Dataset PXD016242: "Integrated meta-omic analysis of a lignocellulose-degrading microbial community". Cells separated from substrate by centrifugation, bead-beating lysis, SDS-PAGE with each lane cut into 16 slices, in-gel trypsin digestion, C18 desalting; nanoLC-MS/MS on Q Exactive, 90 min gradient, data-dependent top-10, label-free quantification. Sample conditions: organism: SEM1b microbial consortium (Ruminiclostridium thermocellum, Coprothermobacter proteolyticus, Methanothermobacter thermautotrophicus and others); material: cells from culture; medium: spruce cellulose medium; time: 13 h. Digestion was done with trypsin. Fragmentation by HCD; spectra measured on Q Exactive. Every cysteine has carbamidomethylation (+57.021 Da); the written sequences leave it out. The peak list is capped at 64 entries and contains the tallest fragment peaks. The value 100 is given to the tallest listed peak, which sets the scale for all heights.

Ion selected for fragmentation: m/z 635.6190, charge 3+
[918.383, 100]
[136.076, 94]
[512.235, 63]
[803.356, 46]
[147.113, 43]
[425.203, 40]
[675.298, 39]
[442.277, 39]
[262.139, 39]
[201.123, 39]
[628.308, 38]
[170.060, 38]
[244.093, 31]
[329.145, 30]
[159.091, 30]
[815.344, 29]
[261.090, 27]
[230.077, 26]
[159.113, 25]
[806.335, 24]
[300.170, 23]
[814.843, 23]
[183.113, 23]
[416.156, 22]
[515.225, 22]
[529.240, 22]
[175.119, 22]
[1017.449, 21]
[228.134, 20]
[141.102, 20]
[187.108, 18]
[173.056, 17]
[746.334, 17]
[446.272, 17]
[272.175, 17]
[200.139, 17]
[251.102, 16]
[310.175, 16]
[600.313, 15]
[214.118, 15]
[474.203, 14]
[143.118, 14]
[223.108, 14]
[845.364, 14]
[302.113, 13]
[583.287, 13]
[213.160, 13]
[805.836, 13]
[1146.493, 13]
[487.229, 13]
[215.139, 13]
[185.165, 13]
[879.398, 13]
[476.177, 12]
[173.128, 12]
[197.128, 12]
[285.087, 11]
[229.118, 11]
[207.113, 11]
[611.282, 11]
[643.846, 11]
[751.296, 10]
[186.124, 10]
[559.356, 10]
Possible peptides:
* IWDNVMEVDGAYSYDK, 99%
Protein: Extracellular solute-binding protein family 1 (Cthe_1020, A3DE73)
Residues: 423-438
Ions assigned: immonium Y = 136.076 | y1+ = 147.113 | immonium W = 159.091 | int. DG = 173.056 | int. NV-CO = 186.124 | int. EV-CO = 201.123 | int. NV = 214.118 | int. YS-CO = 223.108 | int. EV = 229.118 | int. DN = 230.077 | int. DGA = 244.093 | int. YS = 251.102 | int. ME = 261.090 | y2+ = 262.139 | a2+ = 272.175 | b2+ = 300.170 | int. WD = 302.113 | y5-H2O++ = 329.145 | int. WDN = 416.156 | y3+ = 425.203 | int. NVME = 474.203 | y4+ = 512.235 | int. WDNV = 515.225 | b4+ = 529.240 | a5+ = 600.313 | b5-NH3+ = 611.282 | b5+ = 628.308 | y5+ = 675.298 | y6+ = 746.334 | y7+ = 803.356 | y8+ = 918.383 | y9+ = 1017.449 | y10+ = 1146.493